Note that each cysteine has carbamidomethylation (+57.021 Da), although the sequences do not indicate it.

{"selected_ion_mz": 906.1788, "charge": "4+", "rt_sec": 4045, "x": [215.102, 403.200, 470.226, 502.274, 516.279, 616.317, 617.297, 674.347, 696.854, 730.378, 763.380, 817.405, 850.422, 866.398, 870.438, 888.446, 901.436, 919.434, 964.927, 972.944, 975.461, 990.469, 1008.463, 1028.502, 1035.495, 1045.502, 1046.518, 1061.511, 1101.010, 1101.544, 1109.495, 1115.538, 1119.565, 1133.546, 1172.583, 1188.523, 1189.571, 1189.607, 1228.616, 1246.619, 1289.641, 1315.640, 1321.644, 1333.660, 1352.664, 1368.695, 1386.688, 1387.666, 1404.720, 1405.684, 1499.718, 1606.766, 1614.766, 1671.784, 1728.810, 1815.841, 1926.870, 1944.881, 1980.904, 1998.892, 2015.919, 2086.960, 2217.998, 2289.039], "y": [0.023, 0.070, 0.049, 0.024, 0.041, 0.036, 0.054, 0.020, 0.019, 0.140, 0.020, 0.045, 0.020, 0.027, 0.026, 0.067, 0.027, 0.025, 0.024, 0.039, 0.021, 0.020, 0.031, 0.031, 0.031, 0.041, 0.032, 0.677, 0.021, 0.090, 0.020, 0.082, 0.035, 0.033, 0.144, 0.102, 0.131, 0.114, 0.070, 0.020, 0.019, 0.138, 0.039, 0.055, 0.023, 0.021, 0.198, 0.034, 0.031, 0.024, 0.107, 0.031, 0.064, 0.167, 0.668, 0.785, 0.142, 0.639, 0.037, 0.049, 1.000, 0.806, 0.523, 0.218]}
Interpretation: VDPGTFLSASASLSAMAAESGGDFYKPNSFNVGGGGR - 0.99
Calculated monoisotopic mass: 3620.6842 Da | Bonds covered: 27 of 36 | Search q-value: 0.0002 | Precursor neutral mass: 3620.686 Da | Order not shown by the fragments: V1-D2, P3-T5, S10-A11, P27-N28, G33-R37
Annotation: b2 = 215.102, y5 = 403.200, b5 = 470.226, y6 = 502.274, internal-PGTFL = 516.279, y7 = 616.317, b6 = 617.297, b7 = 730.378, y8 = 763.380, b8 = 817.405, y9 = 850.422, b9-H2O = 870.438, b9 = 888.446, y19++ = 972.944, y20++ = 1008.463, b11-H2O = 1028.502, b11 = 1046.518, y11 = 1061.511, y22++ = 1109.495, b12-H2O = 1115.538, b12 = 1133.546, y12-NH3 = 1172.583, y24++ = 1188.523, y12 = 1189.607, b13-H2O = 1228.616, b13 = 1246.619, b14-H2O = 1315.640, b14 = 1333.660, y13 = 1352.664, b15-H2O = 1386.688, b15 = 1404.720, y14 = 1499.718, b17 = 1606.766, y15 = 1614.766, y16 = 1671.784, y17 = 1728.810, y18 = 1815.841, y19-H2O = 1926.870, y19 = 1944.881, y20-NH3 = 1998.892, y20 = 2015.919, y21 = 2086.960, y22 = 2217.998, y23 = 2289.039

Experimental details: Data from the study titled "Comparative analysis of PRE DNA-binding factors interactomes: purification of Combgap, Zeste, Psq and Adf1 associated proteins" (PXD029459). This sample is of Drosophila melanogaster origin. Digestion of the proteins employed trypsin. Instrument used: Orbitrap Fusion Lumos.